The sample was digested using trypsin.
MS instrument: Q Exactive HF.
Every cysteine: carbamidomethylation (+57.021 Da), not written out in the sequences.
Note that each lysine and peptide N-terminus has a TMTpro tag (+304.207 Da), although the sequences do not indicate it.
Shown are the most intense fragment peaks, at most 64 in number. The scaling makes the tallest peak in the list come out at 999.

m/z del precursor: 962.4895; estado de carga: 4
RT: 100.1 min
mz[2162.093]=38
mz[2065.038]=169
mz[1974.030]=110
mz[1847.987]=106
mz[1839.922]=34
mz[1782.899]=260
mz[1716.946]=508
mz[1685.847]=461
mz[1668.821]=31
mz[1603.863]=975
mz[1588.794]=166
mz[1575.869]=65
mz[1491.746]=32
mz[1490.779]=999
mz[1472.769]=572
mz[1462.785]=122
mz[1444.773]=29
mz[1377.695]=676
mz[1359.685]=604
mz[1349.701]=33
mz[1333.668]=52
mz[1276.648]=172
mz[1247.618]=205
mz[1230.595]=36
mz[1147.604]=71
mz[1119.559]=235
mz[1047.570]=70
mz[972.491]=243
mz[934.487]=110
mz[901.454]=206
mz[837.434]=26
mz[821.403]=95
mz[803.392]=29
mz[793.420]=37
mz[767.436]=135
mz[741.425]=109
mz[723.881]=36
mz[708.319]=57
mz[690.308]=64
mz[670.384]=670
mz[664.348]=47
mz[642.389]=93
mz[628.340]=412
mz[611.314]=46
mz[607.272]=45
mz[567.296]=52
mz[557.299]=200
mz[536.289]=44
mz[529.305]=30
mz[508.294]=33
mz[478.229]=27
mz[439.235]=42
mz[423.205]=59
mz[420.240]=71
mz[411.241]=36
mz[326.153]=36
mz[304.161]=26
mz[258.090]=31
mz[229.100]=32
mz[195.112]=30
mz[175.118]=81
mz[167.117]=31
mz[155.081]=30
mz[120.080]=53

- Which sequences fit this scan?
  DHLPPPGEETLILMCGPPPMIQFACLPNLER
Certainty: very strong

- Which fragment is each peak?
  Imm-F = 120.080, internal PG = 155.081, internal PP-CO = 167.117, y1 = 175.118, internal PP = 195.112, internal PM = 229.100, y2 = 304.161, internal PPM = 326.153, b1 = 420.240, internal PPPM = 423.205, internal PPMI = 439.235, internal PPPGE = 478.229, a2 = 529.305, internal PPPMI = 536.289, b2 = 557.299, internal PPMIQ = 567.296, internal PPPGEE = 607.272, y5-NH3 = 611.314, y5 = 628.340, a3 = 642.389, internal PPPMIQ = 664.348, b3 = 670.384, y6 = 741.425, b4 = 767.436, y7 = 901.454, y8 = 972.491, y9 = 1119.559, b8 = 1147.604, y10-NH3 = 1230.595, y10 = 1247.618, b9 = 1276.648, a10 = 1349.701, b10-H2O = 1359.685, b10 = 1377.695, a11 = 1462.785, b11-H2O = 1472.769, b11 = 1490.779, y12 = 1491.746, a12 = 1575.869, y13 = 1588.794, b12 = 1603.863, y14-NH3 = 1668.821, y14 = 1685.847, b13 = 1716.946, y15 = 1782.899, y16 = 1839.922, b14 = 1847.987, b16 = 2065.038, b17 = 2162.093